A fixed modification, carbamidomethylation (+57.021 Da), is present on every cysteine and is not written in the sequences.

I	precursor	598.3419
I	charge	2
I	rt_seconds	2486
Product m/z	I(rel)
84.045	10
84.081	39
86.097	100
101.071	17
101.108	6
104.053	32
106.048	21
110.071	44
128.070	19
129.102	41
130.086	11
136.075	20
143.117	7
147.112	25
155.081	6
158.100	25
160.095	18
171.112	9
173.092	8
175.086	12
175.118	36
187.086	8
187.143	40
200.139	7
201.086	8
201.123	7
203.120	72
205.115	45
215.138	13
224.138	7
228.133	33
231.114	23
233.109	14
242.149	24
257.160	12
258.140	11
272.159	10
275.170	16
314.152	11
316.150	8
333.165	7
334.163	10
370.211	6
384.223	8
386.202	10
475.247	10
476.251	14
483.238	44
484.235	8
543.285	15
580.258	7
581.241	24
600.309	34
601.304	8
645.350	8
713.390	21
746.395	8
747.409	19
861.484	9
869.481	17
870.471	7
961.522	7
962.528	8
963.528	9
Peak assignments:
ion	m/z
imm(K-NH3)	84.081
imm(L/I)	86.097
imm(K)	101.108
y1-H2O	129.102
y1-NH3	130.086
y1	147.112
a3	200.139
b3	228.133
y3-H2O	257.160
y3-NH3	258.140
y3	275.170
b5	384.223
y6	543.285
y7	600.309
y8	713.390
y10	869.481
Sequence: GGIVGVIGPNGAGK
Posterior probability: 99%
PTMs: none
Calculated mass: 1194.6721 Da
Error: -2.4 ppm
Explained intensity: 33%
Bond coverage: 8 of 13
Protein: Energy-dependent translational throttle protein EttA (yjjK, A0A0K2GK24)
Protein positions: 354-367
Precursor neutral mass: 1194.669 Da
Residues the ladder does not order: G1-I3, P9-G11, A12-G13

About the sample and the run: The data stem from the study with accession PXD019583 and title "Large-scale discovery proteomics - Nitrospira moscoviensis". Taxon: Nitrospira moscoviensis. Experimental condition: run type: fraction series; strain: M-1; genome: NZ_CP011801.1; material: cells; medium: NOB mineral salts medium with nitrite; setting: membrane bioreactor, steady state; extract: soluble protein fraction, high pH reversed-phase fractionated; fraction: high pH fraction 4. Protease for the digest: trypsin. For these measurements the instrument was Q Exactive.